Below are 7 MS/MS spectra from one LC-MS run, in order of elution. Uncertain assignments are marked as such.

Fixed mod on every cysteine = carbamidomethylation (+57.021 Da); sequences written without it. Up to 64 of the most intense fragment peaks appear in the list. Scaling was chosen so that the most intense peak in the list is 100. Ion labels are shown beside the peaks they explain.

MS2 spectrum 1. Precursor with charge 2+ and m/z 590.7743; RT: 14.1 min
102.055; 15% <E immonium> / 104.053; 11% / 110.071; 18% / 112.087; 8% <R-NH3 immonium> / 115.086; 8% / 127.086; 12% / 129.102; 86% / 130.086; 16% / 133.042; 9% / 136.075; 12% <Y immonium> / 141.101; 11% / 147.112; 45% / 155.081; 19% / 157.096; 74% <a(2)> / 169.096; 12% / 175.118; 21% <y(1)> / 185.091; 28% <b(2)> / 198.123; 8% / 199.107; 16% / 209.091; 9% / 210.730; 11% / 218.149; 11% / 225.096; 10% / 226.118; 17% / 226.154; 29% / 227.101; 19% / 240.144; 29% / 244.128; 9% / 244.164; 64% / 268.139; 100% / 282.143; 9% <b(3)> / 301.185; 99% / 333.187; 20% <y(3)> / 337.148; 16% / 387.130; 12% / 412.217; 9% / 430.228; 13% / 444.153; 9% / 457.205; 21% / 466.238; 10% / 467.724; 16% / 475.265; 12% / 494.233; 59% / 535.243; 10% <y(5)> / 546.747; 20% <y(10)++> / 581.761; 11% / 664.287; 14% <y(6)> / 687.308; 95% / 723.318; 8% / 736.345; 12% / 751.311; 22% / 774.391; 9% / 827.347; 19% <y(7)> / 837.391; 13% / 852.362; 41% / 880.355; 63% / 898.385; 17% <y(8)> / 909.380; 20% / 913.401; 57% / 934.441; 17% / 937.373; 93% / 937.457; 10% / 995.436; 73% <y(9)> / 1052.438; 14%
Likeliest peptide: SPPAYESDTGR picked at isotope +1, probability 90%
PTMs: none

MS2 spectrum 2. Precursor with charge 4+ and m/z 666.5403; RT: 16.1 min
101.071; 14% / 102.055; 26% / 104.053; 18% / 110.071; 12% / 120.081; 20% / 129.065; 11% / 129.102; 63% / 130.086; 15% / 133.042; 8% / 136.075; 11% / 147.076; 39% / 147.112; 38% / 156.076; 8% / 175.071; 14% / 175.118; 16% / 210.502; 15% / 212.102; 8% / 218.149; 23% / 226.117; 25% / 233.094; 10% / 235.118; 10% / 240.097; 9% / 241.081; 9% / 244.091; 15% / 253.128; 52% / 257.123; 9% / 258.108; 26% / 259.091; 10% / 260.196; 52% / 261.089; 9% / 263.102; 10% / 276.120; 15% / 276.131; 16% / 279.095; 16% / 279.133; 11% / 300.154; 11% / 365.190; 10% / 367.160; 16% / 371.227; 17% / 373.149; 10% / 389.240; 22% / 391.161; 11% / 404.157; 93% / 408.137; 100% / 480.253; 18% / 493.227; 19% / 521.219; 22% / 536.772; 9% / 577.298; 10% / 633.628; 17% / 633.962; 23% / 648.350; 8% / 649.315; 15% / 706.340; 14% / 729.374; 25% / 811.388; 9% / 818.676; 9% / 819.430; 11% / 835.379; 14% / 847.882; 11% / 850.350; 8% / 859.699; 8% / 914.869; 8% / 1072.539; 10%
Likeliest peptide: none found

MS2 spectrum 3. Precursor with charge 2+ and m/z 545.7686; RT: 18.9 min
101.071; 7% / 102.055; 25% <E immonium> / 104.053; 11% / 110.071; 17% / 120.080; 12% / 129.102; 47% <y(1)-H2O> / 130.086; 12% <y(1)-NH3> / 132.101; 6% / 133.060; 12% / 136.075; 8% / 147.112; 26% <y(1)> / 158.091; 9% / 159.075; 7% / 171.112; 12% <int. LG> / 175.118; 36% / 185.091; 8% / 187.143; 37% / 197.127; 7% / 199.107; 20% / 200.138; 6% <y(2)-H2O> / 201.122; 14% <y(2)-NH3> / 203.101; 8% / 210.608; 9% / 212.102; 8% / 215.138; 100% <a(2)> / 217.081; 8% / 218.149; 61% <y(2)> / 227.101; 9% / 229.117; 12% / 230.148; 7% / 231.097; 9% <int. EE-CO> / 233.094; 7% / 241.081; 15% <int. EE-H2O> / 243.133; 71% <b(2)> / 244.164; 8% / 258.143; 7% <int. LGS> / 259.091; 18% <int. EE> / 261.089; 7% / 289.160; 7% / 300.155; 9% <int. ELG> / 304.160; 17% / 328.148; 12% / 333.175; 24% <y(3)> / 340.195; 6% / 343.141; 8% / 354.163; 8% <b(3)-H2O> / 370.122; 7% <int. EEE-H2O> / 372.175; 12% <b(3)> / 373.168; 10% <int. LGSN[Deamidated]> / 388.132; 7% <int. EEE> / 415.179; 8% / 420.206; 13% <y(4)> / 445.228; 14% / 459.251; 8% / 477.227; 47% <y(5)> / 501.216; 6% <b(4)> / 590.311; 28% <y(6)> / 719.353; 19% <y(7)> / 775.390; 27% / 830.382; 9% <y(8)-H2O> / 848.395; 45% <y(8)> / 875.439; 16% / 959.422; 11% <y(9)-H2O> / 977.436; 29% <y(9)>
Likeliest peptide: IEEELGSN[Deamidated]AK, probability 99%
PTMs: deamidation on N8
Precursor mass error: +3.4 ppm

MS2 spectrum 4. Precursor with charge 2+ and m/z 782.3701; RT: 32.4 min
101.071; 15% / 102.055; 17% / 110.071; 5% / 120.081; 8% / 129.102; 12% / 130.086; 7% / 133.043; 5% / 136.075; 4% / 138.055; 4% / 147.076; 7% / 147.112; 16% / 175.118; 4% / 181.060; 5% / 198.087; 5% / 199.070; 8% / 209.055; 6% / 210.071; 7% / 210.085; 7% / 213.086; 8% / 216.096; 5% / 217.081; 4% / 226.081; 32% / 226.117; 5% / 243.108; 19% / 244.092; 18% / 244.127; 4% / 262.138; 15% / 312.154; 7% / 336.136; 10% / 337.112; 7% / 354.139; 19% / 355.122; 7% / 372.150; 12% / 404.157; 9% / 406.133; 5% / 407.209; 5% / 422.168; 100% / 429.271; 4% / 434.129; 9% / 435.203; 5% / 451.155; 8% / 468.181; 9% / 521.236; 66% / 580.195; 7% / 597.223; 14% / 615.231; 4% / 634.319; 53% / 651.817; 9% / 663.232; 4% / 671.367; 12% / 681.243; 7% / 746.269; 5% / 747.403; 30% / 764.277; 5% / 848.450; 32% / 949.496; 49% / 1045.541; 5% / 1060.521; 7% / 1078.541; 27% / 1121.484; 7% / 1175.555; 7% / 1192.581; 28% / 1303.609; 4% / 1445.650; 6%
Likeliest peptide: no confident match

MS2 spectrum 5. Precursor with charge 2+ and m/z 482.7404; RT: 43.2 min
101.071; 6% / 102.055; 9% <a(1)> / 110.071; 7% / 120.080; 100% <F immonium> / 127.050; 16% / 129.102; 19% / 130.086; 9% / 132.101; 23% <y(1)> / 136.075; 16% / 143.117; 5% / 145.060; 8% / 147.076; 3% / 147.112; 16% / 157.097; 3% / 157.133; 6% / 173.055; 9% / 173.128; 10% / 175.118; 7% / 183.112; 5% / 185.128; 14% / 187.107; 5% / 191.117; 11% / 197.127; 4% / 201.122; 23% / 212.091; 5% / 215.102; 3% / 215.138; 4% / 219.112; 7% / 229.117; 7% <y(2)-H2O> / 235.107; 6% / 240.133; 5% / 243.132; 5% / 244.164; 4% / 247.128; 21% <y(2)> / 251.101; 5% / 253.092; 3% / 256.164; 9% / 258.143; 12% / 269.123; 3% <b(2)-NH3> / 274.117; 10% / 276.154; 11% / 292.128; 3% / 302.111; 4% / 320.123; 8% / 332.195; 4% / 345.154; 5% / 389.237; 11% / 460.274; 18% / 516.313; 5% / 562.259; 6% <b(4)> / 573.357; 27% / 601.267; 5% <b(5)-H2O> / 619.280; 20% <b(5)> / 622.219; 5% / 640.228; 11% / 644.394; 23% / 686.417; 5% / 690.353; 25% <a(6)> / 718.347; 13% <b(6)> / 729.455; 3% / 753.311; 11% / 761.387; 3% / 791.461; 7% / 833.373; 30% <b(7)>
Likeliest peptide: ERFEGVDI, probability 95%
PTMs: none
Precursor mass error: +0.1 ppm
Cleavage: one end was not made by the enzyme

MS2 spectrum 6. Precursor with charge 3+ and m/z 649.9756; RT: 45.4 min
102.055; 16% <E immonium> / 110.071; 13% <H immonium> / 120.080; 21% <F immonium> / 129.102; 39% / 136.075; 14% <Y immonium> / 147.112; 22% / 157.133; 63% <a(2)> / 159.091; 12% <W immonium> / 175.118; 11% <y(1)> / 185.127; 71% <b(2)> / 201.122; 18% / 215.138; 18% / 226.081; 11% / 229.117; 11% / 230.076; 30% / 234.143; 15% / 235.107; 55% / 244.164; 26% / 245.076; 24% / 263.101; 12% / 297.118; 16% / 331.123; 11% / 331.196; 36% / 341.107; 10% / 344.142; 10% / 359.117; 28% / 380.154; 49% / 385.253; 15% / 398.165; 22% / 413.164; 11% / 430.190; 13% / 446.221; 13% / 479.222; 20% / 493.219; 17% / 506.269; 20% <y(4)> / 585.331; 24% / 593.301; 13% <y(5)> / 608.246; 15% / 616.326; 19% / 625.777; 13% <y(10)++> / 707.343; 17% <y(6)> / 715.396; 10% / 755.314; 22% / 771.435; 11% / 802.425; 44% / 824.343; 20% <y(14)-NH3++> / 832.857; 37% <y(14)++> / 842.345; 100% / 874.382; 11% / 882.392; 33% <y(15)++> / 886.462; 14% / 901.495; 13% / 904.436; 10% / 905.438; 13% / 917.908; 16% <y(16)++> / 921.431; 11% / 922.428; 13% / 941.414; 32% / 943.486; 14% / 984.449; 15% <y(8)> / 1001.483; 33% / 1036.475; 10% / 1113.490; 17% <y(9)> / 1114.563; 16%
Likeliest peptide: LAVGGWNHENYNSPFSR, probability 99%
PTMs: none
Precursor mass error: +1.3 ppm
Cleavage: one end was not made by the enzyme

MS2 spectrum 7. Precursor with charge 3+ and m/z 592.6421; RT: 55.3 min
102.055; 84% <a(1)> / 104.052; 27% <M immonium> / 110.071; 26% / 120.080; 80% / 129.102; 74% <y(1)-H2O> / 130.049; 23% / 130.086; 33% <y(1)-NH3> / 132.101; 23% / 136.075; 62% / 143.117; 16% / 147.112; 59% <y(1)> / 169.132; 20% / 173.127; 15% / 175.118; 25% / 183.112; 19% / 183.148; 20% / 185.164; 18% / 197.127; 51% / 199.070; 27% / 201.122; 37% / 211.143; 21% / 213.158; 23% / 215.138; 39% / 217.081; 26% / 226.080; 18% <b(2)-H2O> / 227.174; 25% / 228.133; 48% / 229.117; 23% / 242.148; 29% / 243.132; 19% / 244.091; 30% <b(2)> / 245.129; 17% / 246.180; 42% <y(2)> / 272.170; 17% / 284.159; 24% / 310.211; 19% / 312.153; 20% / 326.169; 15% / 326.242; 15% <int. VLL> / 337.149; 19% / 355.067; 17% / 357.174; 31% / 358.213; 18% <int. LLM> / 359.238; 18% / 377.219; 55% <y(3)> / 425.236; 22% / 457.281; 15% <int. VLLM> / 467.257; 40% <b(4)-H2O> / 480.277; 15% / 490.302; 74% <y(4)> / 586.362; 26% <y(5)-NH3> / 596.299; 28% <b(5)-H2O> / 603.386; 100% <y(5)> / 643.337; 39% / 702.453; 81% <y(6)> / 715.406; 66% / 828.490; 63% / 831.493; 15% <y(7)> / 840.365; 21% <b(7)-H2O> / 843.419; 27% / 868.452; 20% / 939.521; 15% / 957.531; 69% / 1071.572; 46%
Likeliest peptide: ENKLEEDSEVLLMVK, probability 99%
PTMs: none
Precursor mass error: +1.2 ppm
Cleavage: one end was not made by the enzyme

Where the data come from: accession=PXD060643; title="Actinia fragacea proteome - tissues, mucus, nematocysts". Organism of origin: Actinia fragacea. Recorded for this sample: extract: SDT buffer protein extract, trypsin digest. Digestion enzyme: trypsin. Instrument = Q Exactive HF.